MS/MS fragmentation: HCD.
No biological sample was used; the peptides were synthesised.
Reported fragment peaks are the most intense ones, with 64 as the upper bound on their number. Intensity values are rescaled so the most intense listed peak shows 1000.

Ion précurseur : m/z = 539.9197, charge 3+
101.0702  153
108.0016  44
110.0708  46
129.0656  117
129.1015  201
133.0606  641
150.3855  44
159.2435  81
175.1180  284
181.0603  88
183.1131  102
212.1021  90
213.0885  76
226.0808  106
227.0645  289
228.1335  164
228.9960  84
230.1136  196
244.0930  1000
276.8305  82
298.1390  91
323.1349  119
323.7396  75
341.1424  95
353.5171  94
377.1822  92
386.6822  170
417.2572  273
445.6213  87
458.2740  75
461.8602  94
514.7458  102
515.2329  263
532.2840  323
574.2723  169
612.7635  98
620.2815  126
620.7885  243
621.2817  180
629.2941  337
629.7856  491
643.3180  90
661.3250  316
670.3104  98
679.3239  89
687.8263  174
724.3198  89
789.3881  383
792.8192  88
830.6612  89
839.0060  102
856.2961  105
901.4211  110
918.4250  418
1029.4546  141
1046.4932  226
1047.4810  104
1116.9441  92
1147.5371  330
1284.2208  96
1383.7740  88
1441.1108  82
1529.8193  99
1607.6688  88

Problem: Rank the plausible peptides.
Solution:
  DQVQTQEQEDNKR (confidence 99%)

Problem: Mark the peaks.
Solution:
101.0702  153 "imm Q"
108.0016  44 "?"
110.0708  46 "?"
129.0656  117 "?"
129.1015  201 "?"
133.0606  641 "?"
150.3855  44 "?"
159.2435  81 "?"
175.1180  284 "y1"
181.0603  88 "?"
183.1131  102 "?"
212.1021  90 "internal QT-H2O"
213.0885  76 "?"
226.0808  106 "b2-H2O"
227.0645  289 "b2-NH3"
228.1335  164 "internal QV"
228.9960  84 "?"
230.1136  196 "internal QT"
244.0930  1000 "b2"
276.8305  82 "?"
298.1390  91 "?"
323.1349  119 "?"
323.7396  75 "?"
341.1424  95 "?"
353.5171  94 "?"
377.1822  92 "?"
386.6822  170 "y6-NH3²⁺"
417.2572  273 "y3"
445.6213  87 "?"
458.2740  75 "?"
461.8602  94 "?"
514.7458  102 "y8-H2O²⁺"
515.2329  263 "y8-NH3²⁺"
532.2840  323 "y4"
574.2723  169 "y9²⁺"
612.7635  98 "?"
620.2815  126 "?"
620.7885  243 "?"
621.2817  180 "?"
629.2941  337 "y10-H2O²⁺"
629.7856  491 "y10-NH3²⁺"
643.3180  90 "y5-H2O"
661.3250  316 "y5"
670.3104  98 "?"
679.3239  89 "y11-NH3²⁺"
687.8263  174 "y11²⁺"
724.3198  89 "?"
789.3881  383 "y6"
792.8192  88 "?"
830.6612  89 "?"
839.0060  102 "?"
856.2961  105 "?"
901.4211  110 "?"
918.4250  418 "y7"
1029.4546  141 "y8-NH3"
1046.4932  226 "y8"
1047.4810  104 "?"
1116.9441  92 "?"
1147.5371  330 "y9"
1284.2208  96 "?"
1383.7740  88 "?"
1441.1108  82 "?"
1529.8193  99 "?"
1607.6688  88 "?"

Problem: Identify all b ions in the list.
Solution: b2.